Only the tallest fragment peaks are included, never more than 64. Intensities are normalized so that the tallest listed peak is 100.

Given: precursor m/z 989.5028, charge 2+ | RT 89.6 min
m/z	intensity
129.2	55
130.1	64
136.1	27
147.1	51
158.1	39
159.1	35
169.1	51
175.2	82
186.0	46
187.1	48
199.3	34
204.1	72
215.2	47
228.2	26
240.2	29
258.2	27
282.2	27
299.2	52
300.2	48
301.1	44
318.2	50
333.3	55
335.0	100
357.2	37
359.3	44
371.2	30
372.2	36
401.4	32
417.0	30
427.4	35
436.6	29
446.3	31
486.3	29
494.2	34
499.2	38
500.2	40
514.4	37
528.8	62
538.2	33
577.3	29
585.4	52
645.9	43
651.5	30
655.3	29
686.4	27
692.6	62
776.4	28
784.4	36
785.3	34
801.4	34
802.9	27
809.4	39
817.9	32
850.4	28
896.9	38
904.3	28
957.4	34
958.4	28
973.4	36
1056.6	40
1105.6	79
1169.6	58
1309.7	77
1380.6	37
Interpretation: ITERADDIAALMTLEMGK, 99%
Monoisotopic mass: 1976.9911 Da; Precursor error: -0.0 ppm; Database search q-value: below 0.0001; From protein: Succinate semialdehyde dehydrogenase (MSMEI_5386, I7G7Z8); Neutral mass: 1976.991 Da
Marked peaks:
147.1 → y1
187.1 → a2
204.1 → y2
215.2 → b2
335.0 → y3
500.2 → b4
577.3 → y5
585.4 → b11²⁺
686.4 → b6
784.4 → b7-NH3
801.4 → b7
809.4 → y7
817.9 → y15²⁺
1056.6 → b10
1169.6 → b11

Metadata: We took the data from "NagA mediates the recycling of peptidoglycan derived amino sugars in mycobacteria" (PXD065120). Sampled organism(s): Mycolicibacterium smegmatis. Sample details: material: whole cells; medium: Middlebrook 7H9; time: mid-exponential phase (OD600 0.8); genotype: wild type. Proteins were proteolysed with trypsin. Mass spectrometer used: Orbitrap Fusion. Fragment tolerance: 0.5 m/z.